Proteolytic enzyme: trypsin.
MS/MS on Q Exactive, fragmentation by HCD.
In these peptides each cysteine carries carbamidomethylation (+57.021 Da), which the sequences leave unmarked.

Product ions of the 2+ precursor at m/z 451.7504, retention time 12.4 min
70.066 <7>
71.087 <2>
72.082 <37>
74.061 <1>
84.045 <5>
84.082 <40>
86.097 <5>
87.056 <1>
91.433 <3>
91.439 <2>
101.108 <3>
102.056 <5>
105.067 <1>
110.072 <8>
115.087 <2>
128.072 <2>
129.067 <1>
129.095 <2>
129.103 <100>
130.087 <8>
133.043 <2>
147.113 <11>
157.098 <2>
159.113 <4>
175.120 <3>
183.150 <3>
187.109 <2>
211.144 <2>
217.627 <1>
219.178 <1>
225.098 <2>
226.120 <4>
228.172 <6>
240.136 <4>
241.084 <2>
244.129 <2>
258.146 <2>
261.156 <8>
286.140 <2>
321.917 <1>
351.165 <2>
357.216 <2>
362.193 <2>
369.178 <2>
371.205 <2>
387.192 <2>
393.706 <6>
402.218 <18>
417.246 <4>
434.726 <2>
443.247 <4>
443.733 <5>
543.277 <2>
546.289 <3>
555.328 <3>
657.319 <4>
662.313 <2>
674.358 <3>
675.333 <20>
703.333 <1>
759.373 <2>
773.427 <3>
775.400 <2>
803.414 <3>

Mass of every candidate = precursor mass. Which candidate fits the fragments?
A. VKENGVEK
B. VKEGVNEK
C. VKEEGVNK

Answer: C
Ion types: b and y; matched: 7 for A, 7 for B and 9 for C.

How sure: very high, 99%
Fragment assignments: 147.113 [y1], 261.156 [y2], 417.246 [y4], 546.289 [y5], 675.333 [y6], 402.218 [y7^2+], 228.172 [b2], 357.216 [b3], 543.277 [b5], 129.103 [y1-18], 130.087 [y1-17], 244.129 [y2-17], 657.319 [y6-18], 393.706 [y7-17^2+], 211.144 [b2-17], 286.140 [EGV internal], 72.082 [Imm-V], 84.045 [Imm-E-18], 84.082 [Imm-K-17], 87.056 [Imm-N], 101.108 [Imm-K], 102.056 [Imm-E]